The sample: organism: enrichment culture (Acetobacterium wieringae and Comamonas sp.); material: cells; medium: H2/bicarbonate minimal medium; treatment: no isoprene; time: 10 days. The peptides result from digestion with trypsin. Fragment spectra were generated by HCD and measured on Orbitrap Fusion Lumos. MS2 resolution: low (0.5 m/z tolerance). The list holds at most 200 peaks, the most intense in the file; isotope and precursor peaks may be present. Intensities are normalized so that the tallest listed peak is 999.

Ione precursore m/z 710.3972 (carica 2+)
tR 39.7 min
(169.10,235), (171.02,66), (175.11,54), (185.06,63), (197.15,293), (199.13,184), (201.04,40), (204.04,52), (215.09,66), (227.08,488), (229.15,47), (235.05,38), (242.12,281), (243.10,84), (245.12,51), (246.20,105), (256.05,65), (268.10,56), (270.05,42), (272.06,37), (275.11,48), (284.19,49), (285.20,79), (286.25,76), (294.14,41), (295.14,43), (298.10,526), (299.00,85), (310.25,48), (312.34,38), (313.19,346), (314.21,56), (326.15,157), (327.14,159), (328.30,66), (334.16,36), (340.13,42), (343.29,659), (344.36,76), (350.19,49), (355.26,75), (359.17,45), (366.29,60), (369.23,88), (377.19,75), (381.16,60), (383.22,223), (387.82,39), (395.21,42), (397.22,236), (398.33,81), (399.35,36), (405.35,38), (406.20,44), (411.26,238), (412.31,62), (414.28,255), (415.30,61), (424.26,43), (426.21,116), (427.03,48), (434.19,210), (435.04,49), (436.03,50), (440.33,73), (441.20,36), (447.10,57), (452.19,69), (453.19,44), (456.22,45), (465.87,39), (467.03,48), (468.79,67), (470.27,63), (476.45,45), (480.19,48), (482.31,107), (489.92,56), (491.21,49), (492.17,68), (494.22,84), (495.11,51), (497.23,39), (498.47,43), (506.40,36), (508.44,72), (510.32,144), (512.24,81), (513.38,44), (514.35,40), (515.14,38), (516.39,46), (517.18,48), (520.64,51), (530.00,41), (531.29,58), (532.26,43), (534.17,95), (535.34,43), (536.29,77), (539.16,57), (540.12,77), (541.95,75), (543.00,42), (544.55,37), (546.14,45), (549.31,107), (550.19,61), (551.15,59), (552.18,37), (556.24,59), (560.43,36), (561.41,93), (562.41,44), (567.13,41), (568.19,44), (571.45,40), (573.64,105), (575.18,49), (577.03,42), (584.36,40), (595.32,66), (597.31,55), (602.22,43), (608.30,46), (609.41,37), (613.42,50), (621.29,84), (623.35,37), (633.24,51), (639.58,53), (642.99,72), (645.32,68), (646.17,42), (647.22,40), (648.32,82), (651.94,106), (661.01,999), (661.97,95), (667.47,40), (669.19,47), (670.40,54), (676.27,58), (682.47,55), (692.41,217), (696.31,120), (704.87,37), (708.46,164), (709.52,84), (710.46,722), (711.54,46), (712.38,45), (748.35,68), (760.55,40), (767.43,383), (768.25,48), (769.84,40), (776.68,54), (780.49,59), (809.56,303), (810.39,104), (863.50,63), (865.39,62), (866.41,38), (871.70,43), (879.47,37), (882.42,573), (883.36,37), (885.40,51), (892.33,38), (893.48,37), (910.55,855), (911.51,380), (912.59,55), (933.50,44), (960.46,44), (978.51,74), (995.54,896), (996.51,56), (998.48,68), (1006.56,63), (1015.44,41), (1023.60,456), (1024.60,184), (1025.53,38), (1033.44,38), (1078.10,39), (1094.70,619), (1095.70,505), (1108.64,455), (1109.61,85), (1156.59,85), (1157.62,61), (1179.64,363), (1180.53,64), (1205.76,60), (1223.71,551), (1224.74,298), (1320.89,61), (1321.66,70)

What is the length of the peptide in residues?
Residues: 13.

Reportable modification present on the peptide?
No modifications to list.

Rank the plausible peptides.
VPEAITTFFAPVK (99%)

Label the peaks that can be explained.
246.20 y2, 343.29 y3, 414.28 y4, 561.41 y5, 809.56 y7, 910.55 y8, 1023.60 y9, 512.24 y9²⁺, 1094.70 y10, 1223.71 y11, 661.01 y12²⁺, 197.15 b2, 326.15 b3, 397.22 b4, 510.32 b5, 229.15 y2-NH3, 1156.59 b11-H2O, 169.10 a2, 298.10 a3, 369.23 a4, 482.31 a5, 398.33 b4 iso1, 415.30 y4 iso1, 562.41 y5 iso1, 810.39 y7 iso1, 911.51 y8 iso1, 1024.60 y9 iso1, 1095.70 y10 iso1, 1157.62 b11-H2O iso1, 1224.74 y11 iso1